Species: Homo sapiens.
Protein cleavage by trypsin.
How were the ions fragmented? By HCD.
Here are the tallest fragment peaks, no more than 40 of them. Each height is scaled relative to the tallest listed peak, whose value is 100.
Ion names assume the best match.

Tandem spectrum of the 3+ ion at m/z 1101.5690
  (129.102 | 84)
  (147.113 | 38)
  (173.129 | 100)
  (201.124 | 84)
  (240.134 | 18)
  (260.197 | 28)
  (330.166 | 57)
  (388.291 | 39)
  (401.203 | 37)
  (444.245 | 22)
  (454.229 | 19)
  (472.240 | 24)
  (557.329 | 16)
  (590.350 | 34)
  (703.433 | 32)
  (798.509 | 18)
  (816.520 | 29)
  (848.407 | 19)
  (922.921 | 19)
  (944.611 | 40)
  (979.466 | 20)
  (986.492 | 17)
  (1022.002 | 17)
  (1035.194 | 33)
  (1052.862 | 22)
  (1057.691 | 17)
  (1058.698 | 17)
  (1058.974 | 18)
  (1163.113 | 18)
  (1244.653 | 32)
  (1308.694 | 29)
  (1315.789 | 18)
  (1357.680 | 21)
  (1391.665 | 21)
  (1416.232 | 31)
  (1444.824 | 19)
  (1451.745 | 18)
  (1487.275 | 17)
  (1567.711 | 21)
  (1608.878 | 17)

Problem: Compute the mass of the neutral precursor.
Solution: In daltons, 3301.685, from (m/z − 1.00728) × 3.

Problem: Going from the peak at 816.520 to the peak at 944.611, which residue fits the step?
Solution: Between the peaks lies a gap of 128.091, matching lysine (K), for which the residue mass is 128.095.

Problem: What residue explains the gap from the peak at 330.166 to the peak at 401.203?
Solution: A residue mass of 71.037, that of alanine (A), matches the observed gap of 71.037.

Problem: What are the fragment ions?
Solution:
- 147.113: y1
- 260.197: y2
- 388.291: y3
- 590.350: y5
- 703.433: y6
- 816.520: y7
- 944.611: y8
- 1057.691: y9
- 1315.789: y11
- 1444.824: y12
- 1416.232: y23^2+
- 1451.745: y24^2+
- 1487.275: y25^2+
- 201.124: b2
- 330.166: b3
- 401.203: b4
- 472.240: b5
- 979.466: b9
- 1567.711: b14
- 848.407: b15^2+
- 1058.974: b18^2+
- 129.102: y1-H2O
- 798.509: y7-H2O
- 454.229: b5-H2O
- 173.129: a2
- 444.245: a5
- 1058.698: y9 13C

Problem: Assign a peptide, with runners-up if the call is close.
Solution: SLEAASEKYSEKEDKYEEEIKLLSDKLK
Estimated confidence: confident